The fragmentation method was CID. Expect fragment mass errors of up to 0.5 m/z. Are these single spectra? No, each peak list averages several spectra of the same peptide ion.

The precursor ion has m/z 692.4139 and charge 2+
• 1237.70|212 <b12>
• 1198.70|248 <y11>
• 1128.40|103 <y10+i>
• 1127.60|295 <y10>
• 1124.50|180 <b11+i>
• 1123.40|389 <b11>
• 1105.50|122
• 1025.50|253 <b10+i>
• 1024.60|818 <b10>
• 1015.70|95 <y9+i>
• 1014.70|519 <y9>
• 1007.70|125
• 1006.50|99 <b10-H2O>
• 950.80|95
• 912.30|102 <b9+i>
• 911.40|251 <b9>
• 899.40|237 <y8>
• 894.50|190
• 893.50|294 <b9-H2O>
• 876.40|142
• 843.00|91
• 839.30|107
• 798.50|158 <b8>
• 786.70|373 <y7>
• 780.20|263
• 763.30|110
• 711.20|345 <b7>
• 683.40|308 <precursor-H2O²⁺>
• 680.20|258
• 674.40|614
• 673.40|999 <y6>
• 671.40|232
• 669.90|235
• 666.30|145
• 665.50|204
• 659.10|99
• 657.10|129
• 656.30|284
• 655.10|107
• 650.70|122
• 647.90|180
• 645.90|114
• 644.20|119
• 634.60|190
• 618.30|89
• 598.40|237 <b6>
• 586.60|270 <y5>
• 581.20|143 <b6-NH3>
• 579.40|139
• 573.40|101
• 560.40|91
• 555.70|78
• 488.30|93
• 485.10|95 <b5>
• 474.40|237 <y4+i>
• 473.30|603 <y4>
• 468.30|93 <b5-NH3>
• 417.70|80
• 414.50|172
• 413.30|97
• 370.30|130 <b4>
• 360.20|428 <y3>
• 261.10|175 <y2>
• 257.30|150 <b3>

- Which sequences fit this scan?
  1. NAALDLISLIVNK (99%)

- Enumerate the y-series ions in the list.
  y2, y3, y4, y5, y6, y7, y8, y9, y10 and y11.

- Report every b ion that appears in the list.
  b3, b4, b5, b6, b7, b8, b9, b10, b11 and b12.